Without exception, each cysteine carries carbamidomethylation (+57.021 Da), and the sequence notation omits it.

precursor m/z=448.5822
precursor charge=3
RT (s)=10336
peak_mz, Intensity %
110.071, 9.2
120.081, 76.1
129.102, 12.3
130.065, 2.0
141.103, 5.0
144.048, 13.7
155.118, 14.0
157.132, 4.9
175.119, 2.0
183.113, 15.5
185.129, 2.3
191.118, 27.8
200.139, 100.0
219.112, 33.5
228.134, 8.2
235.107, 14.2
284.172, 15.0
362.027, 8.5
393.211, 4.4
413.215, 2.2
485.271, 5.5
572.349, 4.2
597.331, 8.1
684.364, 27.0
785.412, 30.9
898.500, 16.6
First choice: NIFALTSALEHK - 0.99
Molecular formula: C61H98N16O18 | Precursor error: +0.2 ppm | Intensity explained: 83% | Bonds covered: 8 of 11 | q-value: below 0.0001 | Organism: Pseudomonas putida | Measured neutral mass: 1342.725 Da
Fragment annotation: Imm-H at 110.071; Imm-F at 120.081; y1-H2O at 129.102; int AL-CO at 157.132; int AL at 185.129; int FA-CO at 191.118; a2 at 200.139; int FA at 219.112; b2 at 228.134; y2 at 284.172; y7 2+ at 393.211; y3 at 413.215; y9 2+ at 485.271; y5 at 597.331; y6 at 684.364; y7 at 785.412; y8 at 898.500

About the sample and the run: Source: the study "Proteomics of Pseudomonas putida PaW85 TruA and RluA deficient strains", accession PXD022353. The sample derives from Pseudomonas putida KT2440. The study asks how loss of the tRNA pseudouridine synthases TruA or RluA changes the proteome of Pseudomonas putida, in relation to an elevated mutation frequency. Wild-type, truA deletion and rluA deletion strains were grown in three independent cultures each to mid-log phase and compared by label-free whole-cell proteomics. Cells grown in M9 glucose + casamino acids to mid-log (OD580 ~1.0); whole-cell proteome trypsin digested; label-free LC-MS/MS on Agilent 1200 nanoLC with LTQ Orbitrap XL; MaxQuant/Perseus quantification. Sample conditions: strain: PaW85 (KT2440 isogenic); material: whole cells; genotype: wild type; medium: M9 glucose + casamino acids; time: mid-log phase. Proteins were digested with trypsin. Tandem mass spectra were obtained on LTQ Orbitrap XL.